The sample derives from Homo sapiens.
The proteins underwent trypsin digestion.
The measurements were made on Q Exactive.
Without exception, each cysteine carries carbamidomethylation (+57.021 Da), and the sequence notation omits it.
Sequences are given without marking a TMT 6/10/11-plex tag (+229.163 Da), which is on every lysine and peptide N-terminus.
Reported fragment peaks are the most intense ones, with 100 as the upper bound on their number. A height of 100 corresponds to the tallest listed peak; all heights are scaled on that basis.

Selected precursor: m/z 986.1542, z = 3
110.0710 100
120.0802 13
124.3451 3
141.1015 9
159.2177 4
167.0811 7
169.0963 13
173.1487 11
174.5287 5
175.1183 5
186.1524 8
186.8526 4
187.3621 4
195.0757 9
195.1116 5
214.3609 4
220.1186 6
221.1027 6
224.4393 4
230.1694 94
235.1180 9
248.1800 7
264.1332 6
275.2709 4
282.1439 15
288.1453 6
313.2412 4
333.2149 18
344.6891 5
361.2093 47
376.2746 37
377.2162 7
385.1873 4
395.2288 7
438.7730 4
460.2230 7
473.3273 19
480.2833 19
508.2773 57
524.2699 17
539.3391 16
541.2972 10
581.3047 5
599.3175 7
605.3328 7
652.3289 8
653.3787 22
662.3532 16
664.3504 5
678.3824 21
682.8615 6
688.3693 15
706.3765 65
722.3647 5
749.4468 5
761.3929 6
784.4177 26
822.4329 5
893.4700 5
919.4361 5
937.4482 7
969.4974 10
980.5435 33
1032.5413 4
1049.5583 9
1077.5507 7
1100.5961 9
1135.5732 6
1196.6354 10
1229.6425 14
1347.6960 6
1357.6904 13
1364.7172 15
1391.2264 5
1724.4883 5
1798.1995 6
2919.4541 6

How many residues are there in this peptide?
The peptide is 21 residues long.

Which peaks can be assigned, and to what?
110.0710 [imm. H]; 120.0802 [imm. F]; 141.1015 [internal-PA-CO]; 169.0963 [internal-PA]; 195.1116 [internal-PP]; 230.1694 [tag ion]; 235.1180 [internal-HP]; 264.1332 [internal-PPS-H2O]; 282.1439 [internal-PPS]; 333.2149 [a1+]; 361.2093 [b1+]; 376.2746 [y1+]; 395.2288 [internal-PPSL]; 480.2833 [a2+]; 508.2773 [b2+]; 524.2699 [internal-PPSLE]; 539.3391 [y2+]; 605.3328 [b3+]; 652.3289 [internal-PPSLEQ]; 653.3787 [y3+]; 678.3824 [a4+]; 682.8615 [y10-H3PO4++]; 688.3693 [b4-H2O+]; 706.3765 [b4+]; 784.4177 [y4+]; 969.4974 [b7-H2O+]; 980.5435 [y6+]; 1049.5583 [y7-H3PO4+]; 1100.5961 [b8+]; 1196.6354 [y8-H3PO4+]; 1229.6425 [b9+]; 1357.6904 [b10+]; 1364.7172 [y10-H3PO4+]

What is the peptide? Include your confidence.
#1 MFPTPPSLEQHPAFS[+79.9663]PVMNYK (prob. 0.99)

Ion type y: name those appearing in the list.
y1, y2, y3, y4 and y6.